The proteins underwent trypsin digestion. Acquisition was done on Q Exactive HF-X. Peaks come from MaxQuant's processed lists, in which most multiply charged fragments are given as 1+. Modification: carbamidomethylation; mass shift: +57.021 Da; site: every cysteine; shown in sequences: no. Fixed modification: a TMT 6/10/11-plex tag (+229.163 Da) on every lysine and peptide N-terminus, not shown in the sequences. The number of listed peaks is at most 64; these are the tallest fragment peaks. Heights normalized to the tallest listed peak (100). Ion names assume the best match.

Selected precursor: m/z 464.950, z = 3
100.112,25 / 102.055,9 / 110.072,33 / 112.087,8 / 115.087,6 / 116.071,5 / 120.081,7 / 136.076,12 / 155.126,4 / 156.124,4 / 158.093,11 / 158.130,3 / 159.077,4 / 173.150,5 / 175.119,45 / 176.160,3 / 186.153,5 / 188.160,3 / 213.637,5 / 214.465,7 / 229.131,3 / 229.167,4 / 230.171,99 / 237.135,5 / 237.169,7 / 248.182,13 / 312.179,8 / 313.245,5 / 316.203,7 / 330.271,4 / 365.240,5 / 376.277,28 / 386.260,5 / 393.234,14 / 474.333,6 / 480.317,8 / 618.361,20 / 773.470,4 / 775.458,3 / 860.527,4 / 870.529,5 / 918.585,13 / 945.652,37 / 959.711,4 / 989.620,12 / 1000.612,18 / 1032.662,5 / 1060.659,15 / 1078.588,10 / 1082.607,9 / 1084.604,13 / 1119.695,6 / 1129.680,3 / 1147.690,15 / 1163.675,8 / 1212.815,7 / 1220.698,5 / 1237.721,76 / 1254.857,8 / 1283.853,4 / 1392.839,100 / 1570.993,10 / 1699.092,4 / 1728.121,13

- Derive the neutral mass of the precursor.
  The expression (m/z − 1.00728) × 3 evaluates to 1391.828 Da.

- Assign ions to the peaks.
    175.119 y1
  1000.612 y8
  393.234 b1
  918.585 b4
  989.620 b5
  1060.659 b6
  1147.690 b7
  158.093 y1-NH3
  229.131 y2-NH3
  1129.680 b7-H2O
  365.240 a1
  1032.662 a6
  1119.695 a7
  1392.839 parent
  112.087 imm. R-NH3
  136.076 imm. Y
  230.171 cleaved tag

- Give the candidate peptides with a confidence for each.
  YAPKAASAR, 0.99

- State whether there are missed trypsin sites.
  After K4; 1 in total.